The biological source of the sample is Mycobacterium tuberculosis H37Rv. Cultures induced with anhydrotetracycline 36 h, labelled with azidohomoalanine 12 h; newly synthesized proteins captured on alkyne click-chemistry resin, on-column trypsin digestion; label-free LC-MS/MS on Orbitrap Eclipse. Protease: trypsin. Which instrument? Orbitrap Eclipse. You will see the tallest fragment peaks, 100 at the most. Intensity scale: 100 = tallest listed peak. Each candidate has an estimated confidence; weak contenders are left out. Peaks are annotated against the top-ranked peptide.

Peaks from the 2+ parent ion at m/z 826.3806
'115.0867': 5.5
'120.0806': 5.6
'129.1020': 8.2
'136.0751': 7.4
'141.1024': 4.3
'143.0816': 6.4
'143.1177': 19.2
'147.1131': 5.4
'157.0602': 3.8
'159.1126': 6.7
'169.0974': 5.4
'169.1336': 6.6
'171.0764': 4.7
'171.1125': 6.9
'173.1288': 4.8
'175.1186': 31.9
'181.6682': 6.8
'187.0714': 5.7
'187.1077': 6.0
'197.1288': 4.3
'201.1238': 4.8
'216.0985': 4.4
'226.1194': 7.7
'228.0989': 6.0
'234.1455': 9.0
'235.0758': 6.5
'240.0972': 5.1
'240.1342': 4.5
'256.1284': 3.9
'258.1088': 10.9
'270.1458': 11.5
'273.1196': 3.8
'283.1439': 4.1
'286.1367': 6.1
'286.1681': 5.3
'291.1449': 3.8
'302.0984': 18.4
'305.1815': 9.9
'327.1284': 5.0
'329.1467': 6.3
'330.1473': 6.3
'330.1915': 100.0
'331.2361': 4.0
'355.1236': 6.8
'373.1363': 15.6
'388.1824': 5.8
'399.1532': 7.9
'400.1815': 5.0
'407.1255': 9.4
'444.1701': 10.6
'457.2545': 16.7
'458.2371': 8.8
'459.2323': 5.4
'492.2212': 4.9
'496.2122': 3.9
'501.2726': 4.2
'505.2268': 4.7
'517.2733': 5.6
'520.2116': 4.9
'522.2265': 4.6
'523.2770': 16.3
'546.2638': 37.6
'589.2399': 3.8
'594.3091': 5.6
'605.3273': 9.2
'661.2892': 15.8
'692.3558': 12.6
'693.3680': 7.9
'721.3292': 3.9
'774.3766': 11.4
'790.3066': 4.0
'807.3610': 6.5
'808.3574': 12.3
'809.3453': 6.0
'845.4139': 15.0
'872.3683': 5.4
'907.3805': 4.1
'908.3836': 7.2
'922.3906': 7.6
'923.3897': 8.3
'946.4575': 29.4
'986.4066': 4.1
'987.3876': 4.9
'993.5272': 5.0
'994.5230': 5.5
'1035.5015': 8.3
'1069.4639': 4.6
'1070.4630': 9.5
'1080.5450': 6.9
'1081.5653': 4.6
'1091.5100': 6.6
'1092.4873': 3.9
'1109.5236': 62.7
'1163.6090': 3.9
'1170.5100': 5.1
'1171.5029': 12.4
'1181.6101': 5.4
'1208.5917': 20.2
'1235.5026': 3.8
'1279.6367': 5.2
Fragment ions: 175.1186 = y1 +R | 546.2638 = y5 | 661.2892 = y6 +D | 774.3766 = y7 +L | 845.4139 = y8 +A | 946.4575 = y9 +T | 1109.5236 = y10 +Y | 1208.5917 = y11 +V | 1279.6367 = y12 +A | 143.0816 = b2 +AA | 258.1088 = b3 +D | 373.1363 = b4 +D | 444.1701 = b5 +A | 807.3610 = b8 +VYT | 273.1196 = y2-NH3 | 1091.5100 = y10-H2O | 1092.4873 = y10-NH3 | 240.0972 = b3-H2O | 355.1236 = b4-H2O | 115.0867 = a2 | 302.0984 = ADD internal | 136.0751 = Imm-Y
Putative IDs:
  AADDAVYTALDANADR (prob. 99%)
Mods: none
Monoisotopic mass: 1650.7485 Da
Intensity explained: 36%
Bonds covered: 11 of 15
Species: Mycobacterium tuberculosis
Probably co-isolated: M[Oxidation]SGDLSSNVTVSVTSSTISSNVASK/3 at m/z 825.40, with 147.1131 = y1 | 234.1455 = y2 | 235.0758 = b2 | 305.1815 = y3 | 407.1255 = b4 | 520.2116 = b5 | 605.3273 = y6 | 692.3558 = y7 | 907.3805 = b9 | 993.5272 = y10 | 1181.6101 = y12